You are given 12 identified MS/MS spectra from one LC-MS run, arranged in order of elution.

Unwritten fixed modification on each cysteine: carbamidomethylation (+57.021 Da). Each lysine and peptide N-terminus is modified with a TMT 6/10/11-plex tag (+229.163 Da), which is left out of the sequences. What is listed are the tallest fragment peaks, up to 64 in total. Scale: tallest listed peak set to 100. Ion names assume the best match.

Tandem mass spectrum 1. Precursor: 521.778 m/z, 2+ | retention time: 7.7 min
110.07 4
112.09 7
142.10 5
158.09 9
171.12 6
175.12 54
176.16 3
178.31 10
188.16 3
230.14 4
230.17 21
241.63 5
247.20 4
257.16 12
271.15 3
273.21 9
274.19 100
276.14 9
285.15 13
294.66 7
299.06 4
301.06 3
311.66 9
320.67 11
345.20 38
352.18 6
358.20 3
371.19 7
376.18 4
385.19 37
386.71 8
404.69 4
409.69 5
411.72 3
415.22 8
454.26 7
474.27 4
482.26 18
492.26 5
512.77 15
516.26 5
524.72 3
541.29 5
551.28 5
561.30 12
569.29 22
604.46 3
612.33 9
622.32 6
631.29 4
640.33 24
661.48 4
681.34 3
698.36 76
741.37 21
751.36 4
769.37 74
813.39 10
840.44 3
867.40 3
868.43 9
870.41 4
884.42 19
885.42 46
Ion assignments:
  175.12 y1
  274.19 y2
  474.27 y4
  561.30 y5
  698.36 y6
  345.20 b1
  482.26 b2
  569.29 b3
  640.33 b4
  320.67 b4²⁺
  769.37 b5
  385.19 b5²⁺
  868.43 b6
  158.09 y1-NH3
  257.16 y2-NH3
  681.34 y6-NH3
  551.28 b3-H2O
  622.32 b4-H2O
  311.66 b4-H2O²⁺
  751.36 b5-H2O
  376.18 b5-H2O²⁺
  454.26 a2
  541.29 a3
  612.33 a4
  741.37 a5
  840.44 a6
  512.77 p-H2O²⁺
  110.07 immonium H
  112.09 immonium R-NH3
  230.17 intact tag
Peptide matches: {"DHSAEVR": "99%"}
Order not shown by the fragments: none

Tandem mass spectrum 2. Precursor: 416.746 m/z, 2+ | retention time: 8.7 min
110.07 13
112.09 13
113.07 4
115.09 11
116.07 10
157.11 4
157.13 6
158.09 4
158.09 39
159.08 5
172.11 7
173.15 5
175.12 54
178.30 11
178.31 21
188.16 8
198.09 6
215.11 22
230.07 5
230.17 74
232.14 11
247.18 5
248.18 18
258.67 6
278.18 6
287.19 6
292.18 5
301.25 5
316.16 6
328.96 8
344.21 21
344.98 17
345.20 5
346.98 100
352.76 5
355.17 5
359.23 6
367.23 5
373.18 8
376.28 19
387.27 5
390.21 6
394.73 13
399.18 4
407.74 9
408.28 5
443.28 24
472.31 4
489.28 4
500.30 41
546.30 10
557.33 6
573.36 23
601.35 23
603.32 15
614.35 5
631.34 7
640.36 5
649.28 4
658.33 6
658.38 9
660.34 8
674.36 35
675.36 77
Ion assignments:
  175.12 y1
  232.14 y2
  390.21 y4
  489.28 y5
  546.30 y6
  287.19 b1
  344.21 b2
  443.28 b3
  500.30 b4
  601.35 b5
  658.38 b6
  157.11 y1-H2O
  158.09 y1-NH3
  215.11 y2-NH3
  316.16 y3-NH3
  373.18 y4-NH3
  640.36 b6-H2O
  472.31 a4
  573.36 a5
  407.74 p-H2O²⁺
  112.09 immonium R-NH3
  230.17 intact tag
Peptide matches: {"GGVGTGR": "99%"}
Order not shown by the fragments: none

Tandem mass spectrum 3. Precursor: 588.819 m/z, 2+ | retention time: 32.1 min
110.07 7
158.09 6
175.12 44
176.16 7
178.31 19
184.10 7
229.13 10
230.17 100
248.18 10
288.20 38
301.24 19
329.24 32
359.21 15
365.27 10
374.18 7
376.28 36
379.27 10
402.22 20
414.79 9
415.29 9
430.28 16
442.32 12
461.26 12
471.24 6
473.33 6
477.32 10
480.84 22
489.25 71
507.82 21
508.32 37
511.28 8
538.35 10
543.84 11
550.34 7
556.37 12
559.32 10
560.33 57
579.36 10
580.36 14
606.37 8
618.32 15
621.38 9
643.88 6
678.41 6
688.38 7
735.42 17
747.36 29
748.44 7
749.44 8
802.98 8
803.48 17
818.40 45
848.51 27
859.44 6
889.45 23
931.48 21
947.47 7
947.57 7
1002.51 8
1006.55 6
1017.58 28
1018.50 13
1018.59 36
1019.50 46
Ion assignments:
  175.12 y1
  430.28 y4
  559.32 y5
  359.21 b1
  618.32 b3
  747.36 b4
  818.40 b5
  931.48 b6
  1002.51 b7
  158.09 y1-NH3
  229.13 y2-NH3
  230.17 intact tag
Peptide matches: {"EMQEALAR": "99%"}
Order not shown by the fragments: M2-Q3

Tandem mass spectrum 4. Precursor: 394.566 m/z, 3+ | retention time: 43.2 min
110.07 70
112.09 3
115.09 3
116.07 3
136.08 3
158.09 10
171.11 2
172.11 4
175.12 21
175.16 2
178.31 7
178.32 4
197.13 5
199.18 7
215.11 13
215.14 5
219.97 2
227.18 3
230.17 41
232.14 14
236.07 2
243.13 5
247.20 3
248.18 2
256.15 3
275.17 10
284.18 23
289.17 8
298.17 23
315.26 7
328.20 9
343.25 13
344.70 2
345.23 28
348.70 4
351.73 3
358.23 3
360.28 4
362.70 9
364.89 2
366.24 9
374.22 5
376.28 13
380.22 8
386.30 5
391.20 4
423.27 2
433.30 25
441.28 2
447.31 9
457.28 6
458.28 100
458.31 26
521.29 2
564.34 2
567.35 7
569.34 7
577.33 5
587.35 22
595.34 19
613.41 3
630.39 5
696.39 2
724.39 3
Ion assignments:
  175.12 y1
  232.14 y2
  345.23 y3
  458.31 y4
  587.35 y5
  343.25 b1
  458.28 b2
  595.34 b3
  298.17 b3²⁺
  724.39 b4
  362.70 b4²⁺
  158.09 y1-NH3
  215.11 y2-NH3
  328.20 y3-NH3
  441.28 y4-NH3
  569.34 y5-H2O
  577.33 b3-H2O
  289.17 b3-H2O²⁺
  315.26 a1
  567.35 a3
  696.39 a4
  171.11 LG internal
  199.18 LL-CO internal
  215.14 EL-CO internal
  227.18 LL internal
  243.13 EL internal
  110.07 immonium H
  112.09 immonium R-NH3
  230.17 intact tag
Peptide matches: {"IDHELLGR": "99%"}
Order not shown by the fragments: none

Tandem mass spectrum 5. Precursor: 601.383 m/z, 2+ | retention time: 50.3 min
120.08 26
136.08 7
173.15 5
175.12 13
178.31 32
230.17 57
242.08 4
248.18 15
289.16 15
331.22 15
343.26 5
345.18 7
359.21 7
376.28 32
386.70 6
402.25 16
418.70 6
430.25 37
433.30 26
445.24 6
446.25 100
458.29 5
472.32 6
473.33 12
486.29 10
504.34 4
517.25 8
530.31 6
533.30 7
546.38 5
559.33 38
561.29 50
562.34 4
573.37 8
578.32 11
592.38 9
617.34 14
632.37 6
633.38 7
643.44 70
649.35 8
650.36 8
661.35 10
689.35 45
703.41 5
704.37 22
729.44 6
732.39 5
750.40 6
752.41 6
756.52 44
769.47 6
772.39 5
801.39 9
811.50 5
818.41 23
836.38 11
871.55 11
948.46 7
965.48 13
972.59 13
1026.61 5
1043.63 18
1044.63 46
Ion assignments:
  376.28 y1
  433.30 y2
  546.38 y3
  643.44 y4
  756.52 y5
  871.55 y6
  331.22 b1
  446.25 b2
  559.33 b3
  769.47 b5
  592.38 p-H2O²⁺
  230.17 intact tag
Peptide matches: {"TDLPIGK": "99%"}
Order not shown by the fragments: none
Looks chimeric with: AGGAYTMNTASAVTVR, charge 3, m/z 600.32; its peaks: y1 175.12, b4 486.29, y6 632.37, b5 649.35, y7 703.41, b6 750.40

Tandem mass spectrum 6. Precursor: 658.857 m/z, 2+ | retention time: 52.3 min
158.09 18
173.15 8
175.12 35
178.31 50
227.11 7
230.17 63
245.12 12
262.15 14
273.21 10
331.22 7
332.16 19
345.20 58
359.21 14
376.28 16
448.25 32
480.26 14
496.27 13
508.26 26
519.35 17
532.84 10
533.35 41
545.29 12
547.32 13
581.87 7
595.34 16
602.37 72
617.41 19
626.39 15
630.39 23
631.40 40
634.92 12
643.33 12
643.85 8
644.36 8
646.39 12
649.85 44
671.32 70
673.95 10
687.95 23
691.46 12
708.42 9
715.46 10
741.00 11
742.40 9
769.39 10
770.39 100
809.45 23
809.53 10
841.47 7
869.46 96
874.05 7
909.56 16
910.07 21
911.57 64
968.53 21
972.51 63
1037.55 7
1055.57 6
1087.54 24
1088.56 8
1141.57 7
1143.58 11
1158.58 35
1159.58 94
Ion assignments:
  175.12 y1
  262.15 y2
  547.32 y5
  646.39 y6
  809.45 y7
  972.51 y8
  345.20 b1
  508.26 b2
  671.32 b3
  770.39 b4
  869.46 b5
  968.53 b6
  1055.57 b7
  158.09 y1-NH3
  245.12 y2-NH3
  332.16 y3-NH3
  1037.55 b7-H2O
  480.26 a2
  643.33 a3
  742.40 a4
  841.47 a5
  649.85 p-H2O²⁺
  230.17 intact tag
Peptide matches: {"DYYVVVSSR": "99%"}
Order not shown by the fragments: none
Looks chimeric with: EHVIKPVIPEK, charge 3, m/z 659.42; its peaks: y1 376.28, b2 496.27, b3 595.34, y3 602.37, b4 708.42, y4 715.46, y6 911.57

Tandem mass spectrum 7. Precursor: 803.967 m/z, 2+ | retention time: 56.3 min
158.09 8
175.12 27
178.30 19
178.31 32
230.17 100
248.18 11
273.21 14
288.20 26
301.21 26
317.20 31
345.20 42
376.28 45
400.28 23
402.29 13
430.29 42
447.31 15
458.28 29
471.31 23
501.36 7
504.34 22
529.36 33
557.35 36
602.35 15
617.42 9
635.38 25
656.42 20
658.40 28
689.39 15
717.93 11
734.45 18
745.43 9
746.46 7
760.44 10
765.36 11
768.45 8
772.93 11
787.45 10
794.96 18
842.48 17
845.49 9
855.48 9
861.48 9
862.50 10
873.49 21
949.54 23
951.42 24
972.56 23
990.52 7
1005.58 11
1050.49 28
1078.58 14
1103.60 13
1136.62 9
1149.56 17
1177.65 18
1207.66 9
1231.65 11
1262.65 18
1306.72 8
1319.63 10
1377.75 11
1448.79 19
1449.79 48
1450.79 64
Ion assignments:
  376.28 y1
  504.34 y2
  635.38 y3
  734.45 y4
  862.50 y5
  949.54 y6
  1078.58 y7
  1177.65 y8
  317.20 b1
  430.29 b2
  529.36 b3
  658.40 b4
  745.43 b5
  873.49 b6
  972.56 b7
  1103.60 b8
  1231.65 b9
  855.48 b6-H2O
  402.29 a2
  501.36 a3
  845.49 a6
  794.96 p-H2O²⁺
  230.17 intact tag
Peptide matches: {"SIVESQVMQK": "99%"}
Order not shown by the fragments: none
Looks chimeric with: DIVVGETCSELR, charge 2, m/z 803.92; its peaks: y1 175.12, y2 288.20, b2 458.28, b3 557.35, b4 656.42, y6 765.36, b6 842.48, y8 951.42, y9 1050.49, y10 1149.56, y11 1262.65, b10 1319.63

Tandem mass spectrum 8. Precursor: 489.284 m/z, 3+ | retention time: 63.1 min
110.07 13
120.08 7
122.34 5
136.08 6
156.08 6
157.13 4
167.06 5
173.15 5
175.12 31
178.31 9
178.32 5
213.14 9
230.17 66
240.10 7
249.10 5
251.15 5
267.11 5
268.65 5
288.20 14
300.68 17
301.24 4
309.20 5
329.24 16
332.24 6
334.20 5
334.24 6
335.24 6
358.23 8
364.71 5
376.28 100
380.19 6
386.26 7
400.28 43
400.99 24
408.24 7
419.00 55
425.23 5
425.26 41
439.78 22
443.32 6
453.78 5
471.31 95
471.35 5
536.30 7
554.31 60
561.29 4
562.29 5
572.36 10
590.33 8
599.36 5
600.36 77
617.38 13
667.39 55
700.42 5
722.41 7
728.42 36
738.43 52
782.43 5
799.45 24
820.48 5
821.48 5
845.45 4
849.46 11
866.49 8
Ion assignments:
  175.12 y1
  288.20 y2
  425.26 y3
  213.14 y3²⁺
  554.31 y4
  667.39 y5
  334.20 y5²⁺
  738.43 y6
  866.49 y7
  329.24 b1
  400.28 b2
  471.31 b3
  600.36 b4
  728.42 b5
  799.45 b6
  408.24 y3-NH3
  536.30 y4-H2O
  268.65 y4-H2O²⁺
  849.46 y7-NH3
  425.23 y7-NH3²⁺
  782.43 b6-NH3
  301.24 a1
  443.32 a3
  572.36 a4
  700.42 a5
  249.10 EH-H2O internal
  251.15 HL internal
  267.11 EH internal
  380.19 LEH internal
  110.07 immonium H
  230.17 intact tag
Peptide matches: {"VAAEQALEHLR": "99%"}
Order not shown by the fragments: none

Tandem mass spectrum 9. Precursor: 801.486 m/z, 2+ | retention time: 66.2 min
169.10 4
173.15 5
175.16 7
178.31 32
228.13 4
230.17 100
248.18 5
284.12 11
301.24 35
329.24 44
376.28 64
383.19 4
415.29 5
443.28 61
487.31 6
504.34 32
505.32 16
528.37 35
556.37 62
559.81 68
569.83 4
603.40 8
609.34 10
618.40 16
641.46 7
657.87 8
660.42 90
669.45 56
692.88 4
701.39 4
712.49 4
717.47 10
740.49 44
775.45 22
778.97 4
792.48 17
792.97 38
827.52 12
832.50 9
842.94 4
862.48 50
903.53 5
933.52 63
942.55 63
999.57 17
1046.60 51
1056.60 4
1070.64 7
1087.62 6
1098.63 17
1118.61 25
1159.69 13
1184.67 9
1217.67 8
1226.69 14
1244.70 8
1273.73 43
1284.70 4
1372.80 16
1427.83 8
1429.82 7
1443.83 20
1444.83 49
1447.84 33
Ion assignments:
  376.28 y1
  504.34 y2
  603.40 y3
  660.42 y4
  775.45 y5
  862.48 y6
  933.52 y7
  1046.60 y8
  1159.69 y9
  1273.73 y10
  329.24 b1
  443.28 b2
  556.37 b3
  669.45 b4
  740.49 b5
  827.52 b6
  942.55 b7
  999.57 b8
  1098.63 b9
  1226.69 b10
  487.31 y2-NH3
  301.24 a1
  415.29 a2
  528.37 a3
  641.46 a4
  712.49 a5
  1070.64 a9
  792.48 p-H2O²⁺
  792.97 p-NH3²⁺
  228.13 NI internal
  230.17 intact tag
Peptide matches: {"VNILASDGVQK": "99%"}
Order not shown by the fragments: none
Looks chimeric with: KETEGDVPSPADVIEK, charge 3, m/z 801.12; its peaks: y2 505.32, y3 618.40, y4 717.47, y5 832.50, y6 903.53, y8 1087.62, b6 1118.61, y9 1184.67, b7 1217.67

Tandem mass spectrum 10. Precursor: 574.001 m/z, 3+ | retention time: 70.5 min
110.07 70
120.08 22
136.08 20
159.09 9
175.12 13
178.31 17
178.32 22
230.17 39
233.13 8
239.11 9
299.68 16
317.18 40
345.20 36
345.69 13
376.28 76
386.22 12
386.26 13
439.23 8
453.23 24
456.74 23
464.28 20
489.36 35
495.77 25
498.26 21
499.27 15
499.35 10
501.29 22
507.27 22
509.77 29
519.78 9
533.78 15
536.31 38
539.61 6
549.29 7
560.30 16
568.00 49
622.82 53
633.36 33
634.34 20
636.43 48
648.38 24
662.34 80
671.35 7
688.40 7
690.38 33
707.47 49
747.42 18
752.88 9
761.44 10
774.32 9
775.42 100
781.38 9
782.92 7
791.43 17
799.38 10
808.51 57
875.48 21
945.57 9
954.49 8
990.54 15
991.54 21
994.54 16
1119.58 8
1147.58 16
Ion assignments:
  376.28 y1
  489.36 y2
  636.43 y3
  707.47 y4
  808.51 y5
  945.57 y6
  688.40 y10²⁺
  345.20 b1
  499.27 b3
  662.34 b4
  775.42 b5
  456.74 b6²⁺
  507.27 b7²⁺
  464.28 y6-H2O²⁺
  498.26 b7-H2O²⁺
  533.78 b8-H2O²⁺
  634.34 a4
  747.42 a5
  568.00 p-H2O³⁺
  239.11 HT internal
  110.07 immonium H
  120.08 immonium F
  136.08 immonium Y
  230.17 intact tag
Peptide matches: {"DPGYIHTAFLK": "99%"}
Order not shown by the fragments: P2-G3

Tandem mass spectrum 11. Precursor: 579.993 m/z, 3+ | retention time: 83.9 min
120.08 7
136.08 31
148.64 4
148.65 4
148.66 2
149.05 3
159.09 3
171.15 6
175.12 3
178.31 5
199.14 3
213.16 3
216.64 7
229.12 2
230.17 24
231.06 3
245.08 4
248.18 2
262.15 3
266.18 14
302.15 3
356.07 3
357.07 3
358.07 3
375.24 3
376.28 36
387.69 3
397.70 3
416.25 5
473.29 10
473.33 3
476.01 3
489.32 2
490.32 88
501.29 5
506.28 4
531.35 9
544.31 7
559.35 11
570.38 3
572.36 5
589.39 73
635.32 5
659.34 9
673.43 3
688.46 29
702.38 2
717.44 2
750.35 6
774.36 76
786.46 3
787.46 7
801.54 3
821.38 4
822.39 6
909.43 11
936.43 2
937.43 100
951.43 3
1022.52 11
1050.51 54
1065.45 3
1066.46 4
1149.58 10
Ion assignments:
  376.28 y1
  490.32 y2
  589.39 y3
  688.46 y4
  801.54 y5
  416.25 b1
  544.31 b2
  659.34 b3
  774.36 b4
  937.43 b5
  1050.51 b6
  1149.58 b7
  473.29 y2-NH3
  572.36 y3-NH3
  909.43 a5
  1022.52 a6
  171.15 VV-CO internal
  199.14 VV internal
  213.16 LV internal
  231.06 DD internal
  136.08 immonium Y
  159.09 immonium W
  230.17 intact tag
Peptide matches: {"WQDDYLVVNK": "99%"}
Order not shown by the fragments: none

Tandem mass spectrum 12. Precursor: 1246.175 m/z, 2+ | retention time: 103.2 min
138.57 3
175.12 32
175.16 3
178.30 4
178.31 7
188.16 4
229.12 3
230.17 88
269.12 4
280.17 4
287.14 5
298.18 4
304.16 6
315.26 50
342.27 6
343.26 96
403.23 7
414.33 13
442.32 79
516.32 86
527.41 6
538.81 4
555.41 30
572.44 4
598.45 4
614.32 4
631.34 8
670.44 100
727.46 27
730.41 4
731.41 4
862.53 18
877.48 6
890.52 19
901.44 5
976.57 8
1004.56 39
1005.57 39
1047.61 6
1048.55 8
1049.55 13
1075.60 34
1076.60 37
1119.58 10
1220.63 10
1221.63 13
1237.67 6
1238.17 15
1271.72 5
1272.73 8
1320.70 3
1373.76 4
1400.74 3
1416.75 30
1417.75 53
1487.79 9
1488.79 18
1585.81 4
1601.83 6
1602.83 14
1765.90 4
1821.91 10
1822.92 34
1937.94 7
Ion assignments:
  175.12 y1
  304.16 y2
  403.23 y3
  516.32 y4
  631.34 y5
  730.41 y6
  877.48 y7
  1048.55 y9
  1119.58 y10
  1220.63 y11
  1416.75 y13
  1487.79 y14
  1601.83 y15
  1821.91 y17
  343.26 b1
  442.32 b2
  555.41 b3
  670.44 b4
  727.46 b5
  890.52 b6
  1004.56 b7
  1075.60 b8
  1271.72 b10
  287.14 y2-NH3
  614.32 y5-NH3
  315.26 a1
  414.33 a2
  527.41 a3
  862.53 a6
  976.57 a7
  1047.61 a8
  1237.67 p-NH3²⁺
  229.12 LD internal
  280.17 PVT-H2O internal
  298.18 PVT internal
  230.17 intact tag
  1005.57 b7 isotope
  1076.60 b8 isotope
  1221.63 y11 isotope
  1238.17 p-NH3²⁺ isotope
Peptide matches: {"IVLDGYNAPVTAGNFVDLVER": "99%"}
Order not shown by the fragments: P9-V10, G13-N14

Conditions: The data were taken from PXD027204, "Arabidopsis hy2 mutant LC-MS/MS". The sample originates from Arabidopsis thaliana. Digestion of the proteins employed trypsin. The instrument in this experiment was Orbitrap Fusion Lumos; ions were fragmented by HCD.